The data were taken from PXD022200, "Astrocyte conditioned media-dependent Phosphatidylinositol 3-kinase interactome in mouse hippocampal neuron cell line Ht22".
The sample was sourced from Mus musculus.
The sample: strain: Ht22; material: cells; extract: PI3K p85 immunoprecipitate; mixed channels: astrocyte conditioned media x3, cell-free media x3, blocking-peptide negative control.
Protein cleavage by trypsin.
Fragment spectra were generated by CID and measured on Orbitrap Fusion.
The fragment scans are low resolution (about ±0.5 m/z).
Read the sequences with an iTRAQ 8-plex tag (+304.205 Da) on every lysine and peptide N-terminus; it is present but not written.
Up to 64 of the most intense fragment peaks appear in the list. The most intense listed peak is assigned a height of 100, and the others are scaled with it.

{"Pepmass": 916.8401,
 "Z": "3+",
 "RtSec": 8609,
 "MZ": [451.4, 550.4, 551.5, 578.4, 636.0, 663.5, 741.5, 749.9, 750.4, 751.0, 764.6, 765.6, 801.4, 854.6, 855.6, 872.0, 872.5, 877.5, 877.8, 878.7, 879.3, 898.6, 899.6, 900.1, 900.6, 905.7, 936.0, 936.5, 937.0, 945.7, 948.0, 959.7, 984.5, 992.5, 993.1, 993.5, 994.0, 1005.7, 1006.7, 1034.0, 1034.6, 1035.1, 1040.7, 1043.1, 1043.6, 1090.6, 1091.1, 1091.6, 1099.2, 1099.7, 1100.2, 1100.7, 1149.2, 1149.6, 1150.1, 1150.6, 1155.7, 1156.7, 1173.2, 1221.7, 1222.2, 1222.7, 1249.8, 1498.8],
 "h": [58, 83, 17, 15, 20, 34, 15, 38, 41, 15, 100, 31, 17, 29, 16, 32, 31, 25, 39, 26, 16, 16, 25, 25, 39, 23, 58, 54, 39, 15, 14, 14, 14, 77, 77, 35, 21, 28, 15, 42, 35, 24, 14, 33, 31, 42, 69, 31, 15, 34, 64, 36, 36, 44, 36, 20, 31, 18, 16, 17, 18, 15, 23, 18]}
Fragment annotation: y1 (451.4), y2 (550.4), y2 13C (551.5), b7^2+ (578.4), b8^2+ (636.0), y3 (663.5), b4 or b10-H2O^2+ (741.5), b10^2+ (750.4), y4 (764.6), y4 13C (765.6), b5 (854.6), b5 13C (855.6), b12^2+ (872.5), y5 (877.8), y5 13C (878.7), b13^2+ (936.5), y13^2+ (948.0), b14^2+ (993.1), y6 (1005.7), y6 13C (1006.7), b6 (1040.7), b15^2+ (1043.6), b16^2+ (1100.2), b17^2+ (1149.6), b7 (1155.7), b7 13C (1156.7), y17^2+ (1173.2), y8 (1249.8)
Assignment: VISHIWDN(+0.98)NN(+0.98)PFQITLVK
Match probability: 0.35
Competing matches: VISHIWDN(+0.98)N(+0.98)NPFQITLVK (0.20); VISHIWDN(+0.98)NNPFQ(+0.98)ITLVK (0.10); VISHIWDNN(+0.98)N(+0.98)PFQITLVK (0.10)
The site of the modification is ambiguous.